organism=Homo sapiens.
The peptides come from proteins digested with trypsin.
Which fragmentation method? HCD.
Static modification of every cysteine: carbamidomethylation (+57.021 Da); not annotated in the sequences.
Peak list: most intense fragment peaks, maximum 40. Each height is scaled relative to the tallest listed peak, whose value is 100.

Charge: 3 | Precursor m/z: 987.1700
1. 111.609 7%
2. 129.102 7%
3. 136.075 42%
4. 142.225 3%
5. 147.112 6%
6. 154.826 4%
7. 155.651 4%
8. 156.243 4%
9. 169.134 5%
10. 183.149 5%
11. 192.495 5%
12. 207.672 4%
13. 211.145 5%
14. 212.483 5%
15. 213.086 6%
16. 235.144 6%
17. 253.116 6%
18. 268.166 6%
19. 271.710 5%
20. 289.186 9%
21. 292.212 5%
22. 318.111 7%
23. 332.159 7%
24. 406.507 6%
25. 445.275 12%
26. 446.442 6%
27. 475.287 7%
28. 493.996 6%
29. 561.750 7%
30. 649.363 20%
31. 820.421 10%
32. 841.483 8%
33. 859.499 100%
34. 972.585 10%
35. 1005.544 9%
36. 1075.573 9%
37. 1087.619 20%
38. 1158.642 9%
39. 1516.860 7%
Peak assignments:
- y1, 147.112
- y3, 289.186
- y5, 445.275
- y7, 649.363
- y9, 859.499
- y10, 972.585
- y11, 1087.619
- y12, 1158.642
- y1-H2O, 129.102
- internal-IP-CO, 183.149
- internal-IP, 211.145
- internal-PLG, 268.166
- internal-MAD, 318.111
- Y immonium, 136.075
Proposed peptide: ITENTSQYQGVVVYSMADIPLGFGVAAK as its M+1 isotope, probability 0.90
PTMs: none
Formula: C133H208N32O42S
Calculated mass: 2957.4845 Da
Explained intensity: 63%
Bonds covered: 8 of 27